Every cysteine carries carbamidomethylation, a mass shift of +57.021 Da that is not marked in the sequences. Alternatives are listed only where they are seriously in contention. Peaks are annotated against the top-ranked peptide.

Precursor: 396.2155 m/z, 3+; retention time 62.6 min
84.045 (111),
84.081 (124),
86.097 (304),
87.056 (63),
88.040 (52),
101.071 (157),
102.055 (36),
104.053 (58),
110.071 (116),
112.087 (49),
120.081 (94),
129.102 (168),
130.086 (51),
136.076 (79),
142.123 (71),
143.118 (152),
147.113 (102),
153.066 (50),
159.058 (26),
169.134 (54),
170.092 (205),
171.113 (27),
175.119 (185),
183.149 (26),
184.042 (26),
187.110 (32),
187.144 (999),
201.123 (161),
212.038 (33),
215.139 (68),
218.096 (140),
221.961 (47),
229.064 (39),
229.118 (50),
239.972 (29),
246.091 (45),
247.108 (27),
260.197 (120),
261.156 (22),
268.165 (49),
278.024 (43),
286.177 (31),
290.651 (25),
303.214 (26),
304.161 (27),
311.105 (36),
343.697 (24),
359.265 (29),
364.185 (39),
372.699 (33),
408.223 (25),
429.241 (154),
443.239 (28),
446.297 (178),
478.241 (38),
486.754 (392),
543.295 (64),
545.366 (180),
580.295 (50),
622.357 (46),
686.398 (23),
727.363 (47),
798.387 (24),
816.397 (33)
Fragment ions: {"y1": 175.12, "y2": 304.16, "y5 2+": 372.70, "y6 2+": 429.24, "y7 2+": 486.75, "y8 2+": 543.30, "b2": 215.14, "y3-NH3": 443.24, "y4-NH3": 580.30, "y4-NH3 2+": 290.65, "y7-NH3 2+": 478.24, "a2": 187.14, "int(ID-CO)": 201.12, "int(ID)": 229.12, "Imm-E-H2O": 84.05, "Imm-L/I": 86.10, "Imm-D": 88.04, "Imm-E": 102.06, "Imm-H": 110.07, "Imm-R-NH3": 112.09, "Imm-F": 120.08}
Suggested sequence: TIDIFHRER
Match confidence: firm, 99%
Elemental formula: C52H83N17O15 | Error: -0.7 ppm | Intensity explained: 52% | Source protein: Uncharacterized protein (LtaPh_0700700, A0A640K9E5) | Position in protein: 206-214

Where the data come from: Species listed for the study: Leishmania tarentolae and Trypanosoma cruzi cruzi. Peptides were generated by digestion with trypsin. The fragmentation method was HCD, and the measurements were made on Q Exactive.